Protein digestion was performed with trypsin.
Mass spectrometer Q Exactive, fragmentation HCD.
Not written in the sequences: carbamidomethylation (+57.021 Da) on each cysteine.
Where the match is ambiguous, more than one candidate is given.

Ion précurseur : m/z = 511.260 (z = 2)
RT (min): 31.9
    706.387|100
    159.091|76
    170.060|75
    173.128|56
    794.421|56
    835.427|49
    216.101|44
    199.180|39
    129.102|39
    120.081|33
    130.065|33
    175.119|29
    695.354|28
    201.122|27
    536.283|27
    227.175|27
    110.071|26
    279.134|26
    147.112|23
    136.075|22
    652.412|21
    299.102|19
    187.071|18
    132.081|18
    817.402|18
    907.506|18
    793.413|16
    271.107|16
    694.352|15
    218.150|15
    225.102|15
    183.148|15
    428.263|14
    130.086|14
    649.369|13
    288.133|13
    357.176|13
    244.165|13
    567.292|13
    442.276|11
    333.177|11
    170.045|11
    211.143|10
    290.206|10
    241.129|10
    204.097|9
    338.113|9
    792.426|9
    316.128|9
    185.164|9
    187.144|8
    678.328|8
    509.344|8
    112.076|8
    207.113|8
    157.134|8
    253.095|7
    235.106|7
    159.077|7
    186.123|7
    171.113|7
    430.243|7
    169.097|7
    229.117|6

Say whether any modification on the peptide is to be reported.
None to report.

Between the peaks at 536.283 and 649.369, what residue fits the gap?
The peaks are 113.086 apart, matching leucine or isoleucine (L/I) with residue mass 113.084.

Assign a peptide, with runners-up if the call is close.
WEGITRPY - near certain, 99%

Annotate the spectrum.
136.075 -> imm Y, 159.091 -> imm W, 279.134 -> y2, 288.133 -> a2, 316.128 -> b2, 428.263 -> int GITR, 536.283 -> y4, 649.369 -> y5, 706.387 -> y6, 835.427 -> y7